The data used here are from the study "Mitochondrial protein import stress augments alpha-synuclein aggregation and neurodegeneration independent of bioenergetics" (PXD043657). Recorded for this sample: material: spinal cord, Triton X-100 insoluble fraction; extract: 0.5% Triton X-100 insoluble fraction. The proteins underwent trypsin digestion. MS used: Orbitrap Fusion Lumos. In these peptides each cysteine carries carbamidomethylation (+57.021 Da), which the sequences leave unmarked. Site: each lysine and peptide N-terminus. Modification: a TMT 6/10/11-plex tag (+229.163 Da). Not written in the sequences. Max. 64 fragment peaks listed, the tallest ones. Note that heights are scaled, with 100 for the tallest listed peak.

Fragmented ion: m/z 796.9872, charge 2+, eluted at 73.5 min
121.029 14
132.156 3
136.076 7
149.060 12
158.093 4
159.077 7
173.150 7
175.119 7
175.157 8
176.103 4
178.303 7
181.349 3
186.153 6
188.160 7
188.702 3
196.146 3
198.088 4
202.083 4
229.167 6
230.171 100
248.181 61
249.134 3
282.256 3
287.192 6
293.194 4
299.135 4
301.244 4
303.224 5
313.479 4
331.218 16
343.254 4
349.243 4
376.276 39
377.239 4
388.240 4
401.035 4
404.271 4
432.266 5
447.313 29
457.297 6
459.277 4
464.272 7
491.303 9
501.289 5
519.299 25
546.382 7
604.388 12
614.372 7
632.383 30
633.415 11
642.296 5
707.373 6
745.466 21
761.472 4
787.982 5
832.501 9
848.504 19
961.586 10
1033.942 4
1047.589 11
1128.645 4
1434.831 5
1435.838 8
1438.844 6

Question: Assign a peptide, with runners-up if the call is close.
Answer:
#1 TTSLLSQSVAK - near certain

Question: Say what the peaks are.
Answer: [(230.171, "tag ion"), (303.224, "a1"), (331.218, "b1"), (376.276, "y1"), (404.271, "a2"), (432.266, "b2"), (447.313, "y2"), (491.303, "a3"), (501.289, "b3-H2O"), (519.299, "b3"), (546.382, "y3"), (604.388, "a4"), (614.372, "b4-H2O"), (632.383, "b4"), (633.415, "y4"), (745.466, "b5"), (761.472, "y5"), (787.982, "p-H2O(2+)"), (832.501, "b6"), (848.504, "y6"), (961.586, "y7"), (1047.589, "b8"), (1128.645, "b9-H2O")]

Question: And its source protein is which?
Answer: Cytochrome b-c1 complex subunit 2, mitochondrial (Uqcrc2, Q9DB77), residues 305 to 315.

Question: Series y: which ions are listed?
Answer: y1, y2, y3, y4, y5, y6 and y7.

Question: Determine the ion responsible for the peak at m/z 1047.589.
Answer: The signal at m/z 1047.589 corresponds to b8, namely the first 8 residues (TTSLLSQS), charge 1+.